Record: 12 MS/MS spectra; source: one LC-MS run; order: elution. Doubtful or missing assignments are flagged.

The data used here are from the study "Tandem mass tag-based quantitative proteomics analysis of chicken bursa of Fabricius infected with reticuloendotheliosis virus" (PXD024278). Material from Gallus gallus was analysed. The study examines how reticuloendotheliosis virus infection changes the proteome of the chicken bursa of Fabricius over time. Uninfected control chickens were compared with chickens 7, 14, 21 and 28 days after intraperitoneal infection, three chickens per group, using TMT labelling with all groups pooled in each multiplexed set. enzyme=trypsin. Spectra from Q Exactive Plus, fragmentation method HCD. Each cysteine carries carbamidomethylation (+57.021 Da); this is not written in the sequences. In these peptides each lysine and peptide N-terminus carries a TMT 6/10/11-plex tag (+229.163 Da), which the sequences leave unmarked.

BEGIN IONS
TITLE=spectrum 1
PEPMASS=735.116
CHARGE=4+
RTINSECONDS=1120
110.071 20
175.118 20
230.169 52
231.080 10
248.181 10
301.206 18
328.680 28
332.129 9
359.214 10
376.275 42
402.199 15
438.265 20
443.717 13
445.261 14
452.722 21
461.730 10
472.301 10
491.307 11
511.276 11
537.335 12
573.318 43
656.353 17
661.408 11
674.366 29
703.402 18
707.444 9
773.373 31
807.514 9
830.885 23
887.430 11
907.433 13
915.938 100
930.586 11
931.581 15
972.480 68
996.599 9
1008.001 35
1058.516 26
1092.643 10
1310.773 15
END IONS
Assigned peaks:
mz,ion
175.118,y1
511.276,y5
773.373,y14^2
830.885,y15^2
887.430,y16^2
915.938,y17^2
972.480,y18^2
1008.001,y19^2
1058.516,y20^2
445.261,b3
573.318,b4
674.366,b5
907.433,y17-NH3^2
656.353,b5-H2O
110.071,imm. H
230.169,tag ion
Call: GGTQTM(+15.99)TALGIDTAREEAFTEAHGAR with an M+1 precursor
Probability correct: 90%

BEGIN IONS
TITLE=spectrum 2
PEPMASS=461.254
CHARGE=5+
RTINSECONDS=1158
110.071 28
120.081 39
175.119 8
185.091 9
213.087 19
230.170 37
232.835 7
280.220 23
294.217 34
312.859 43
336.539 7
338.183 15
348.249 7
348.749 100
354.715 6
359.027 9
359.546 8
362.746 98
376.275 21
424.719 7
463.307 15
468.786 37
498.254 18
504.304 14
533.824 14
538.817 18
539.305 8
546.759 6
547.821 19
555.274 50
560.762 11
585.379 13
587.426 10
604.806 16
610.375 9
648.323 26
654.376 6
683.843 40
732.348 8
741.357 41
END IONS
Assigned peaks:
mz,ion
376.275,y1
463.307,y2
610.375,y3
424.719,y5^2
498.254,y6^2
555.274,y7^2
604.806,y8^2
648.323,y9^2
683.843,y10^2
741.357,y11^2
587.426,b1
294.217,b1^2
362.746,b2^2
468.786,b4^2
312.859,b4^3
504.304,b5^2
336.539,b5^3
547.821,b6^2
654.376,b8^2
546.759,y7-NH3^2
732.348,y11-H2O^2
538.817,b6-H2O^2
539.305,b6-NH3^2
185.091,int(PD-CO)
213.087,int(PD)
110.071,imm. H
120.081,imm. F
230.170,tag ion
Call: KHPDASVNFSEFSK, carrying a sodium ion in place of a proton (+21.982 Da) at an undetermined site
Probability correct: 90%

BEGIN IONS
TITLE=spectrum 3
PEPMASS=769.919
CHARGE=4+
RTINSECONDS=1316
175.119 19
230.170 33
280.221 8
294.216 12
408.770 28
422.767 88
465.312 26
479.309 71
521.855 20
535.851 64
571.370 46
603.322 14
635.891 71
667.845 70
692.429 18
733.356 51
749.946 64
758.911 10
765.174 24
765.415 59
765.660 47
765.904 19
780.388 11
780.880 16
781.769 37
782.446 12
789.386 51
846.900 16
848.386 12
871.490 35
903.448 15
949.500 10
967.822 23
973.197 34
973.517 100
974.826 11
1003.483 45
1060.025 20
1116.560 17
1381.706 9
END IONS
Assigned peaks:
mz,ion
175.119,y1
733.356,y6
848.386,y7
603.322,y8^2
667.845,y9^2
789.386,y11^2
846.900,y12^2
903.448,y13^2
1003.483,y15^2
1060.025,y16^2
1116.560,y17^2
294.216,b1^2
422.767,b3^2
479.309,b4^2
535.851,b5^2
571.370,b6^2
635.891,b7^2
692.429,b8^2
749.946,b9^2
871.490,b11^2
781.769,b14^3
780.388,y11-H2O^2
780.880,y11-NH3^2
765.415,p-NH3^4
230.170,tag ion
765.660,p-NH3^4+i
765.904,p-NH3^4+2i
Call: KQELIAELDQDEKDQQNTSR with an M+1 precursor
Probability correct: 99%

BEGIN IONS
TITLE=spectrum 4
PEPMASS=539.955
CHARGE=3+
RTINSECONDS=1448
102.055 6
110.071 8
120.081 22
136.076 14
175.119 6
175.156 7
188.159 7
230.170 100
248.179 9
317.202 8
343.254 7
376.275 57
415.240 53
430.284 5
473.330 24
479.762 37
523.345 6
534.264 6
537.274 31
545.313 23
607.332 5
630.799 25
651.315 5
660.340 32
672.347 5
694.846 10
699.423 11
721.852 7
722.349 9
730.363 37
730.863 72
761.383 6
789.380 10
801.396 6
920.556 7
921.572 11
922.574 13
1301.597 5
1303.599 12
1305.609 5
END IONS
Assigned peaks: nothing assigned
Call: no reliable match

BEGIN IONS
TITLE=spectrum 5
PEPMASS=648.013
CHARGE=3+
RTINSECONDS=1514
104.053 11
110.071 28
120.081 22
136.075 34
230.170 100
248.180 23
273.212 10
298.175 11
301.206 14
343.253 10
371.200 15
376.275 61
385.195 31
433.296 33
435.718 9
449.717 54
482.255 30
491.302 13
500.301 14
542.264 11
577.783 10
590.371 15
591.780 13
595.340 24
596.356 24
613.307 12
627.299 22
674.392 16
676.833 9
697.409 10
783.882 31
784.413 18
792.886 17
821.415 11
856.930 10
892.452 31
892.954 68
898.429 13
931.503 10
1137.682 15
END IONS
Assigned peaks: nothing assigned
Call: no reliable match

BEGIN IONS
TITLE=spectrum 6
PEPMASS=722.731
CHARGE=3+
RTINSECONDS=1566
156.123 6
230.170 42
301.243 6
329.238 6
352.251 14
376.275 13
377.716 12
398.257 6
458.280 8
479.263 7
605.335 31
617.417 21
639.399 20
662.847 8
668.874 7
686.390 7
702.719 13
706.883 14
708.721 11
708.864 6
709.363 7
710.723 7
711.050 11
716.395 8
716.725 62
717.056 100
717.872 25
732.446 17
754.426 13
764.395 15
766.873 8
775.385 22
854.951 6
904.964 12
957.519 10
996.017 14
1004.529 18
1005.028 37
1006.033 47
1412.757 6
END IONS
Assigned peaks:
mz,ion
376.275,y1
617.417,y3
754.426,y4
377.716,y4^2
605.335,y8^2
662.847,y9^2
854.951,y12^2
329.238,b1
458.280,b2
686.390,b4
957.519,b6
479.263,b6^2
1412.757,b10
706.883,b10^2
775.385,b11^2
766.873,b11-NH3^2
301.243,a1
716.725,p-H2O^3
717.056,p-NH3^3
230.170,tag ion
Call: VEVERDNLLDDLQK with a sodium ion in place of a proton (+21.982 Da); the site is not settled
Probability correct: 90%

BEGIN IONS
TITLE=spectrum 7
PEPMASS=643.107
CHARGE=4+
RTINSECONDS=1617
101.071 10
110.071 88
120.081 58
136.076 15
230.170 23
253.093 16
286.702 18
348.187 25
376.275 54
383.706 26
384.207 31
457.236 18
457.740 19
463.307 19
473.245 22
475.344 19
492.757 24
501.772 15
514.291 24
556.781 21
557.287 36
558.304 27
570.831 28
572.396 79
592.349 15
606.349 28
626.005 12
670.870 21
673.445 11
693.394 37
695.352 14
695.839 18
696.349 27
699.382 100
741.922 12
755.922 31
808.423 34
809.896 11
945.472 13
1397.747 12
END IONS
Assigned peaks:
mz,ion
376.275,y1
463.307,y2
592.349,y3
693.394,y4
808.423,y5
473.245,y6^2
514.291,b7^2
570.831,b8^2
606.349,b9^2
670.870,b10^2
1397.747,b11
699.382,b11^2
755.922,b12^2
626.005,b15^3
253.093,int(HD)
110.071,imm. H
230.170,tag ion
Call: ERVEAVNLAEGIIHDTESK with an M+1 precursor
Probability correct: 99%

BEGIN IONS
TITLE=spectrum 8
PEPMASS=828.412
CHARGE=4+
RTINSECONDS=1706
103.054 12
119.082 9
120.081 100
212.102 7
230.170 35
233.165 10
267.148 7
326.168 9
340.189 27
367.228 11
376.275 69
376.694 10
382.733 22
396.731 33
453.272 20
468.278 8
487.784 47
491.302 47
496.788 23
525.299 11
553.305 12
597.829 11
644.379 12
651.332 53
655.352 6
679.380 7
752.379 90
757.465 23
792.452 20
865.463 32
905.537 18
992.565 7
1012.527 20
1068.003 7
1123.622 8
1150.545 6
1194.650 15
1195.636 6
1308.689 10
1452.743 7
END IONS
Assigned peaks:
mz,ion
376.275,y1
491.302,y2
651.332,y3
326.168,y3^2
752.379,y4
376.694,y4^2
865.463,y5
1012.527,y6
367.228,b1
468.278,b2
525.299,b3
340.189,b5^2
792.452,b6
396.731,b6^2
905.537,b7
453.272,b7^2
992.565,b8
496.788,b8^2
1194.650,b10
597.829,b10^2
1308.689,b11
1452.743,b13
487.784,b8-H2O^2
553.305,b9-H2O^2
1068.003,b20-NH3^2
212.102,int(PN)
120.081,imm. F
230.170,tag ion
Call: HTGPGLLSMANSGPNTN(+0.98)GSQFFITCDK
Probability correct: 70%
Other contenders: HTGPGLLSMANSGPN(+0.98)TNGSQFFITCDK 15%

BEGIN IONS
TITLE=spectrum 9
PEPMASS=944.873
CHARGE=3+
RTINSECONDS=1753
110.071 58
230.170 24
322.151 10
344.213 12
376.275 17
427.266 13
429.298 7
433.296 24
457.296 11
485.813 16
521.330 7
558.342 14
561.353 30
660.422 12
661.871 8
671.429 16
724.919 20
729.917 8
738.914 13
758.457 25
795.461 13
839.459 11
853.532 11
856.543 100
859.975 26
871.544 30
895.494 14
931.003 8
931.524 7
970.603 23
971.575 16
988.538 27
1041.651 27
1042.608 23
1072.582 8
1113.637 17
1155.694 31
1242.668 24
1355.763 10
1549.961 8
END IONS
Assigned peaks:
mz,ion
376.275,y1
433.296,y2
561.353,y3
660.422,y4
856.543,y6
971.575,y7
1042.608,y8
1113.637,y9
1242.668,y10
1355.763,y11
344.213,b1
457.296,b2
558.342,b3
671.429,b4
758.457,b5
871.544,b6
970.603,b7
1041.651,b8
1155.694,b9
738.914,b12^2
795.461,b13^2
859.975,b14^2
895.494,b15^2
988.538,b17^2
1072.582,y19-NH3^2
853.532,b6-H2O
729.917,b12-H2O^2
429.298,a2
322.151,int(PSH)
110.071,imm. H
230.170,tag ion
Call: NITLSLVANPSHLEAADPVVQGK with an M+1 precursor
Probability correct: 99%

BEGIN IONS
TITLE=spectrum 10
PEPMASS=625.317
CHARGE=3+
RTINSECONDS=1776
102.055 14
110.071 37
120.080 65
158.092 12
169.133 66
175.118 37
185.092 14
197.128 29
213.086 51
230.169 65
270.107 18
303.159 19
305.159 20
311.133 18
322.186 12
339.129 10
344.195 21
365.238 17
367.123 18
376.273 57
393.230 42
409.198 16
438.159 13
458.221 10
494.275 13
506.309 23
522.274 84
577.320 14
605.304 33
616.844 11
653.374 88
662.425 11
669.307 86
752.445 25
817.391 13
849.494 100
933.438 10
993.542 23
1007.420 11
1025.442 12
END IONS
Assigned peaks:
mz,ion
175.118,y1
322.186,y2
506.309,y4
653.374,y5
752.445,y6
849.494,y7
993.542,y9
393.230,b1
522.274,b2
669.307,b3
1025.442,b7
158.092,y1-NH3
305.159,y2-NH3
817.391,b5-CH4SO
1007.420,b7-H2O
365.238,a1
494.275,a2
169.133,int(PV-CO)
185.092,int(SP)
197.128,int(PV)
213.086,int(PN(+0.98))
270.107,int(PN(+0.98)G)
344.195,int(PVF)
102.055,imm. E
120.080,imm. F
230.169,tag ion
Call: YEM(+15.99)PN(+0.98)GSPVFIAFR
Probability correct: 90%

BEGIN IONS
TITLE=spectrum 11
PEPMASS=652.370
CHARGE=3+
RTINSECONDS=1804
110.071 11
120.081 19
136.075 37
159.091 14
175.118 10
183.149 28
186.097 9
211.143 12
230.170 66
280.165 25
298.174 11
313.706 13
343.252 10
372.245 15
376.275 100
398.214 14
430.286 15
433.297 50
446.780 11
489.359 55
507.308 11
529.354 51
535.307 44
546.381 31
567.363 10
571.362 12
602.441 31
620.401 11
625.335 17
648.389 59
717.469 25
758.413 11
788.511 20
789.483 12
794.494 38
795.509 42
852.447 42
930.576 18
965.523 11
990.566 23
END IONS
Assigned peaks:
mz,ion
376.275,y1
489.359,y2
602.441,y3
717.469,y4
788.511,y5
990.566,y7
372.245,b2
535.307,b3
648.389,b4
852.447,b6
965.523,b7
507.308,a3
136.075,imm. Y
230.170,tag ion
Call: AAYLM(+15.99)GLN(+0.98)SADLLK
Probability correct: 90%

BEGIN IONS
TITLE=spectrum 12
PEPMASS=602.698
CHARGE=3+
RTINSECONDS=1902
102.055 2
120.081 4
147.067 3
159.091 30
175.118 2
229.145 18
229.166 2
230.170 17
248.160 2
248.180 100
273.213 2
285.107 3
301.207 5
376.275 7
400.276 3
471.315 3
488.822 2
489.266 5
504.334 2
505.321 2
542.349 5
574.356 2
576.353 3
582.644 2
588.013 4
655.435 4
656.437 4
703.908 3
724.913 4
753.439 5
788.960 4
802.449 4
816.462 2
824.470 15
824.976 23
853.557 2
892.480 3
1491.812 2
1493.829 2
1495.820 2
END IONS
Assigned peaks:
mz,ion
376.275,y1
505.321,y2
576.353,y3
703.908,y11^2
753.439,y12^2
301.207,b1
400.276,b2
471.315,b3
542.349,b4
655.435,b5
273.213,a1
102.055,imm. E
230.170,tag ion
Call: AVAALLTIPEAEK plus a sodium ion in place of a proton (+21.982 Da), site not determined
Probability correct: 40%